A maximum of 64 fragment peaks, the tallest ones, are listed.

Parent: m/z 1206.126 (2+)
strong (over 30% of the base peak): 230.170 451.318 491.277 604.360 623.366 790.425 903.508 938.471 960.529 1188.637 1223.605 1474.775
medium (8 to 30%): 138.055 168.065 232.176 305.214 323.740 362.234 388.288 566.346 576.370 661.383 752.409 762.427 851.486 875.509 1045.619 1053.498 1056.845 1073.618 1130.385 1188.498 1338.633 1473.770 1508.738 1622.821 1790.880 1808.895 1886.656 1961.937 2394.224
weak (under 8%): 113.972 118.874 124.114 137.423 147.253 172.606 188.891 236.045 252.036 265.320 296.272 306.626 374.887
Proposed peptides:
#1 (tmtpro)-GELGEIGLDGLDGEEGDK(tmtpro) (99%)
Mods: a TMTpro tag on the N-terminus and a TMTpro tag on K18 | Elemental formula: C90[13C]14H169N21[15N]4O39 | Calculated monoisotopic mass: 2410.2361 Da | Protein's organism: Mus musculus | Measured neutral mass: 2410.237 Da
Peak assignments:
mz,ion
451.318,y1
566.346,y2
623.366,y3
752.409,y4
938.471,y6
1053.498,y7
1223.605,y9
1338.633,y10
1508.738,y12
362.234,b1
491.277,b2
604.360,b3
661.383,b4
790.425,b5
903.508,b6
960.529,b7
1073.618,b8
1188.637,b9
1473.770,b12
576.370,a3
762.427,a5
875.509,a6
1045.619,a8
305.214,intact tag

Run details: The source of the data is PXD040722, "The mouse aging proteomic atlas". Source organism: Mus musculus. Recorded for this sample: strain: C57BL/6J; genotype: wild type; mixed in run: ages 6, 15, 24 and 30 months. enzyme=trypsin. The measurements were made on Orbitrap Fusion Lumos.